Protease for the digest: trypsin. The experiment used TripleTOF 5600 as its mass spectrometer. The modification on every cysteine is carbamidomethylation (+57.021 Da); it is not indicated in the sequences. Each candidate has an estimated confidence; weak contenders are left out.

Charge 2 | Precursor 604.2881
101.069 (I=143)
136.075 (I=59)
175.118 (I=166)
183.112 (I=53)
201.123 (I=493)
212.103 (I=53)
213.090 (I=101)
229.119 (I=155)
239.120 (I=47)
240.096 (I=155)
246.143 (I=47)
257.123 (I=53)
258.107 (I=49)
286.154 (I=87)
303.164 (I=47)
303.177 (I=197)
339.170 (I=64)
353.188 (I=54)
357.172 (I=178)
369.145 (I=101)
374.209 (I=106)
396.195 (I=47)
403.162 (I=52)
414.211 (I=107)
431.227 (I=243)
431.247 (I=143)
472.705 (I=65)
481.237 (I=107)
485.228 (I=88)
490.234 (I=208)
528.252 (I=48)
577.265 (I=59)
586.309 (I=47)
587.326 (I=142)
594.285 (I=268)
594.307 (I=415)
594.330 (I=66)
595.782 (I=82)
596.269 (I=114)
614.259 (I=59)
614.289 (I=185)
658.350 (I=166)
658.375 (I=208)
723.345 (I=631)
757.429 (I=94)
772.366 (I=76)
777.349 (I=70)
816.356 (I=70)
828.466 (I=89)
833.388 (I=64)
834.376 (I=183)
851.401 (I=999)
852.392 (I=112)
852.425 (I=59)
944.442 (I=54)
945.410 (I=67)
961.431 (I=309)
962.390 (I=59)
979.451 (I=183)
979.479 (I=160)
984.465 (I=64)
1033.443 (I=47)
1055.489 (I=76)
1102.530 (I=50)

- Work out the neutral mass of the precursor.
  Result 1206.562 Da; calc: (m/z − 1.00728) × 2.

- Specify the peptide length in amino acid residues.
  9 residues in total.

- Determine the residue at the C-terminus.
  R, that is, arginine.

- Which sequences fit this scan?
  * DLQQEYQQR (high)

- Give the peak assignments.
  101.07 is Imm-Q; 136.08 is Imm-Y; 175.12 is y_1; 201.12 is a_2; 229.12 is b_2; 240.10 is internal QE-H2O; 257.12 is internal QQ; 258.11 is internal QE; 286.15 is y_2-NH3; 303.18 is y_2; 339.17 is b_3-H2O; 357.17 is b_3; 414.21 is y_3-NH3; 431.23 is y_3; 481.24 is y_7-H2O(2+); 485.23 is b_4; 490.23 is y_7(2+); 577.27 is y_4-NH3; 594.31 is y_4; 595.78 is prec-NH3(2+); 596.27 is b_5-H2O; 614.29 is b_5; 723.35 is y_5; 777.35 is b_6; 833.39 is y_6-H2O; 834.38 is y_6-NH3; 851.40 is y_6; 852.39 is y_6 M+1; 961.43 is y_7-H2O; 979.45 is y_7; 1033.44 is b_8

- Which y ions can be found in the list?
  y1, y2, y3, y4, y5, y6 and y7.